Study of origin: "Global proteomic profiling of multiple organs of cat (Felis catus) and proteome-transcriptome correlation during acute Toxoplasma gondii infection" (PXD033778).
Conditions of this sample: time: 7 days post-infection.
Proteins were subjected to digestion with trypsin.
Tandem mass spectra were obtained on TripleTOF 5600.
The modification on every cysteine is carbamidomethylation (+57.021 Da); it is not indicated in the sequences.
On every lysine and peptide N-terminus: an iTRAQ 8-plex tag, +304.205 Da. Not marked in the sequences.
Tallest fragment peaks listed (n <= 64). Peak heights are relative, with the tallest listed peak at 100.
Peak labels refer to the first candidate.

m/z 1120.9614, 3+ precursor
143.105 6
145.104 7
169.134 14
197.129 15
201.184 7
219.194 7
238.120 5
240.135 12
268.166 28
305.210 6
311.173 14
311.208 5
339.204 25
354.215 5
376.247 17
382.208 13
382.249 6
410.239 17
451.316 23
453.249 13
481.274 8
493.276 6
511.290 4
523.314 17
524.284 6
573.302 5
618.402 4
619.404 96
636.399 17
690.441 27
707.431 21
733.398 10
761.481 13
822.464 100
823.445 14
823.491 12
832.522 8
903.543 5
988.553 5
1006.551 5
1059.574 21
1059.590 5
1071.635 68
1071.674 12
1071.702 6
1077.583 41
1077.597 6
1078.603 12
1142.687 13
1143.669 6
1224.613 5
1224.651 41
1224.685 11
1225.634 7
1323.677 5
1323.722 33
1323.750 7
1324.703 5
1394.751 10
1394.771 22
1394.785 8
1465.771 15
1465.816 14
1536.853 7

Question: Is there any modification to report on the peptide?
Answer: Nope.

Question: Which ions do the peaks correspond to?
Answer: 451.316 -> y1, 619.404 -> y3, 690.441 -> y4, 761.481 -> y5, 832.522 -> y6, 903.543 -> y7, 1071.635 -> y9, 1142.687 -> y10, 376.247 -> b1, 523.314 -> b2, 636.399 -> b3, 707.431 -> b4, 822.464 -> b5, 1006.551 -> b7, 1077.583 -> b8, 1224.651 -> b9, 1323.722 -> b10, 1394.771 -> b11, 1465.816 -> b12, 1536.853 -> b13, 618.402 -> b3-H2O, 988.553 -> b7-H2O, 1059.574 -> b8-H2O, 169.134 -> PV-CO internal, 197.129 -> PV internal, 240.135 -> AAP internal, 268.166 -> APV internal, 382.208 -> PAAAA internal, 410.239 -> PVAAA internal, 573.302 -> PSAFVA internal, 305.210 -> tag ion

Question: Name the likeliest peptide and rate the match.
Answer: {"AFLADPSAFVAAAPVAAATTAAPAAAAAPAK": 0.99}

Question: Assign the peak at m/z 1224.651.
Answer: m/z 1224.651: b9, the first 9 residues (AFLADPSAF), charge 1+.

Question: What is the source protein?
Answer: Large ribosomal subunit protein uL10 (RPLP0, A0ABI7ZXW2), residues 205 to 235.

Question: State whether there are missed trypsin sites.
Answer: None present.

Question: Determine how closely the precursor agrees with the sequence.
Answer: Computed m/z 1120.9640, giving -2.4 ppm error.